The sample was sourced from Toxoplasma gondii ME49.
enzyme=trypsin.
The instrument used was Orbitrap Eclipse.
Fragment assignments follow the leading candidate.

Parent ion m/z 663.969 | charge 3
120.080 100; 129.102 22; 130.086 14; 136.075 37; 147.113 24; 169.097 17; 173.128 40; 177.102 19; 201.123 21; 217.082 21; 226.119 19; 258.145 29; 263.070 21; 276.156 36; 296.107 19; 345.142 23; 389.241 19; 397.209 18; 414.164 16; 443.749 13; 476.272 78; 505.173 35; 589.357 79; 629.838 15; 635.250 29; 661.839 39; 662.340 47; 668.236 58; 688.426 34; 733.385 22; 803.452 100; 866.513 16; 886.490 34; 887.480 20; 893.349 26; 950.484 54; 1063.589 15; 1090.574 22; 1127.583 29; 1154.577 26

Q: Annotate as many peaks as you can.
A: 120.080 immonium F; 129.102 y1-H2O; 130.086 y1-NH3; 136.075 immonium Y; 147.113 y1; 169.097 internal-PA; 173.128 internal-IS-CO; 201.123 internal-IS; 217.082 b2; 226.119 internal-PAG; 258.145 y2-H2O; 263.070 internal-M[+15.9949]D; 276.156 y2; 345.142 b3; 389.241 y3; 476.272 y4; 505.173 b4; 589.357 y5; 629.838 y12-CH4SO^2; 635.250 internal-PAGFM[+15.9949]D; 661.839 y12^2; 662.340 y12^2 iso1; 668.236 b5; 688.426 y6; 803.452 y7; 886.490 y8-CH4SO; 893.349 b8; 950.484 y8; 1090.574 y10-CH4SO; 1154.577 y10

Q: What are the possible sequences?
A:
- TDQC[+57.0215]YPAGFM[+15.9949]DVISIEK 0.99

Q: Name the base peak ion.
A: m/z 120.080 is identified as immonium F, representing the immonium ion of phenylalanine.

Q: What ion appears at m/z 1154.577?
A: The identity of the m/z 1154.577 peak is y10: the last 10 residues (GFMDVISIEK), charge 1+.

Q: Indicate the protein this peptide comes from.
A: Ribosomal protein RPS4 (RPS4, A0A125YYJ1), residues 127 to 143.

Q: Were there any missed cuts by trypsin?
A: There are none.